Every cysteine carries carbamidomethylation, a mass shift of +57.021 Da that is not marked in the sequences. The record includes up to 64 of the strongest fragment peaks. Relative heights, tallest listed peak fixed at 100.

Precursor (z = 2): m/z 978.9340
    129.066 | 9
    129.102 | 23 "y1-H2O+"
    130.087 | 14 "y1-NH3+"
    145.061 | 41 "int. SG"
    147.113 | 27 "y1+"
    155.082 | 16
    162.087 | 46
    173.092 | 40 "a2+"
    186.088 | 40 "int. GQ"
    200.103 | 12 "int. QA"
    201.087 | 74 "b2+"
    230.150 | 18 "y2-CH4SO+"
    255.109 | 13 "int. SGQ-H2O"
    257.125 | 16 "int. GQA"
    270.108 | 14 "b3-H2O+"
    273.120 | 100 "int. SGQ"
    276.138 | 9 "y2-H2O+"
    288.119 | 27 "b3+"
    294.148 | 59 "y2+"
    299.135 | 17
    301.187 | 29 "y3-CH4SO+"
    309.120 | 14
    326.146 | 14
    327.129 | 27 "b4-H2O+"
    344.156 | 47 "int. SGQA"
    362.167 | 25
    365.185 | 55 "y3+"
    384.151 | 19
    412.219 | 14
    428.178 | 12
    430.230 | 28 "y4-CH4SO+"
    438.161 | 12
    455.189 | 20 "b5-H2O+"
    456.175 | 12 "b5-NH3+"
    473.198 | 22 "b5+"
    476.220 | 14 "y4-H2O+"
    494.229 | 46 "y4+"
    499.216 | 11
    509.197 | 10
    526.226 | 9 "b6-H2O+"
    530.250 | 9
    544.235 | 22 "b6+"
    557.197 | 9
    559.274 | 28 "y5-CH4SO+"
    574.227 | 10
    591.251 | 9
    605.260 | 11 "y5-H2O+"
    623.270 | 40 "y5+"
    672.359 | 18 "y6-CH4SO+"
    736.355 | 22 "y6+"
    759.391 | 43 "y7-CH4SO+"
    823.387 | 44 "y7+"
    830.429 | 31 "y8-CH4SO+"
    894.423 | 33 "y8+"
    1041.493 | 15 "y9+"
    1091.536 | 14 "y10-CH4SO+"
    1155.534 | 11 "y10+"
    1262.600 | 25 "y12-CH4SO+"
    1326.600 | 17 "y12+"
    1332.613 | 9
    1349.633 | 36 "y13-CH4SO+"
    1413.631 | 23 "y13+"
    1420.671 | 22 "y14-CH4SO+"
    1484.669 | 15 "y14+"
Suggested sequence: AESGQASGNNFASLEEAM[Oxidation]K
Probability: 0.99
Modified residues: oxidation on M18
Molecular formula: C79H125N23O33S
Monoisotopic mass: 1955.8531 Da
Bond coverage: 15 of 18
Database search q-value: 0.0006
Measured neutral mass: 1955.853 Da

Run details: The study's record names Spodoptera frugiperda and Trichoplusia ni. Recorded for this sample: strain: Sf21; material: cells; extract: tryptic peptides, high pH reversed-phase prefractionated; method: MaxQuant Andromeda peak list, HCD FTMS. enzyme=trypsin. The software merged each recognised isotope cluster into one peak at charge 1.